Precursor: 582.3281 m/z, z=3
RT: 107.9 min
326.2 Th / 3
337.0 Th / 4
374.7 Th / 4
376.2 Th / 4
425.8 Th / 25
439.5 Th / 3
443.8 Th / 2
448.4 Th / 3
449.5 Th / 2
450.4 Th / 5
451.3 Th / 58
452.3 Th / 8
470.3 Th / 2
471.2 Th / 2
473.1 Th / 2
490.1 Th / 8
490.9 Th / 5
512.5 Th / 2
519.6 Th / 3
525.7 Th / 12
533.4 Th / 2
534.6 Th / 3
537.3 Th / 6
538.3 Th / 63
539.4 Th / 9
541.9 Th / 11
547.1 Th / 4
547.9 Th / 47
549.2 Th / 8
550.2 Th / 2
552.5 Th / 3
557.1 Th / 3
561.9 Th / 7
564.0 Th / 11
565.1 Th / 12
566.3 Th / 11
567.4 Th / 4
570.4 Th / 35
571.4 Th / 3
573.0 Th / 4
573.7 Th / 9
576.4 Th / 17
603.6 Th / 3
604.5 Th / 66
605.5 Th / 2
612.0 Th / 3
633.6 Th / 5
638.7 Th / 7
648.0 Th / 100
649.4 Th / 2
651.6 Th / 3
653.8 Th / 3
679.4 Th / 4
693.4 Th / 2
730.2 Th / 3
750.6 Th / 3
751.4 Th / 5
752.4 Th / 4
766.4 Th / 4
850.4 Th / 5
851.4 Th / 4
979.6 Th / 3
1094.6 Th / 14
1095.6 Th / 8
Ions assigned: 425.8 -> b5++; 448.4 -> y5++; 451.3 -> y1; 452.3 -> y1 isotope; 538.3 -> y2; 539.4 -> y2 isotope; 547.9 -> b7++; 570.4 -> b3-H2O or y7-H2O++; 576.4 -> precursor-H2O+++; 604.5 -> b8++; 648.0 -> b9++; 751.4 -> b4; 766.4 -> y4; 850.4 -> b5; 979.6 -> b6; 1094.6 -> b7; 1095.6 -> b7 isotope
What it could be:
* (tmtpro)-EGPYVEDLSK(tmtpro), probability 99%
Mods: a TMTpro tag on the N-terminus and a TMTpro tag on K10; Calculated monoisotopic mass: 1743.9540 Da; Intensity explained: 69%; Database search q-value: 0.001; Organism: Homo sapiens

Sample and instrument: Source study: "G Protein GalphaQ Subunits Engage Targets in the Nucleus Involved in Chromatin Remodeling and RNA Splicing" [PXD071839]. Origin (species): Homo sapiens. Experimental condition: strain: HEK293A; material: cells; extract: streptavidin pulldown of biotinylated proteins; multiplexed conditions: Galphaq(Q209L)-TurboID, Galphaq(wild type)-TurboID, TurboID-CaaX control. Enzyme used for proteolysis: trypsin. Peptides were fragmented with CID and the spectra were recorded on Orbitrap Fusion. Expect fragment mass errors of up to 0.5 m/z.